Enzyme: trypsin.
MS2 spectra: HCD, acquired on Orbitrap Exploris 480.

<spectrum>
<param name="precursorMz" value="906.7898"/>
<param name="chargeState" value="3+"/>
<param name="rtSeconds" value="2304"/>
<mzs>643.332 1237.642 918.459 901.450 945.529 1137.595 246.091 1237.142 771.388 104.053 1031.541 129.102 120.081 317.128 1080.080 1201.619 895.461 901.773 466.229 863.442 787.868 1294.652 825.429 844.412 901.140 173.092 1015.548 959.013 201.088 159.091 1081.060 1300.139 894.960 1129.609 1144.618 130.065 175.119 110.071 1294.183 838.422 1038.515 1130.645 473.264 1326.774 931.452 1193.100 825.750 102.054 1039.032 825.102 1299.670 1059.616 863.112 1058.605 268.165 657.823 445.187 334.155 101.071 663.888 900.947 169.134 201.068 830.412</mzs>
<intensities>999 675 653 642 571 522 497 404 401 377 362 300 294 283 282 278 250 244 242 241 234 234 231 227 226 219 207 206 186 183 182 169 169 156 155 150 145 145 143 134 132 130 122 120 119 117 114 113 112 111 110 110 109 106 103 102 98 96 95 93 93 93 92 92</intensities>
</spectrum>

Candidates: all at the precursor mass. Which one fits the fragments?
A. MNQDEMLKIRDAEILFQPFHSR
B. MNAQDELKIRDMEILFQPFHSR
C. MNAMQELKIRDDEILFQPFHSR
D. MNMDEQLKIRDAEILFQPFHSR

MNAQDELKIRDMEILFQPFHSR, labeled B. How many b and y ions does each candidate match? 13 for A, 22 for B, 16 for C and 13 for D.

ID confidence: 0.99
Assigned peaks:
| m/z | ion |
|---|---|
| 643.332 | y5 |
| 1237.642 | y20^2+ iso1 |
| 918.459 | y7 |
| 1137.595 | y18^2+ |
| 246.091 | b2 |
| 1237.142 | y20^2+ |
| 771.388 | y6 |
| 104.053 | Imm-M |
| 1031.541 | y8 |
| 120.081 | Imm-F |
| 317.128 | b3 |
| 1080.080 | y17^2+ |
| 1201.619 | y19^2+ |
| 895.461 | y14^2+ iso1 |
| 863.442 | y21^3+ iso1 |
| 787.868 | b13^2+ |
| 844.412 | b14^2+ |
| 1015.548 | y16^2+ |
| 959.013 | y15^2+ |
| 894.960 | y14^2+ |
| 1144.618 | y9 |
| 175.119 | y1 |
| 110.071 | Imm-H |
| 838.422 | y13^2+ |
| 1038.515 | b17^2+ |
| 1193.100 | y19-17^2+ |
| 102.054 | Imm-E |
| 863.112 | y21^3+ |
| 657.823 | b11^2+ |
| 445.187 | b4 |
| 101.071 | Imm-Q |
| 900.947 | b15^2+ |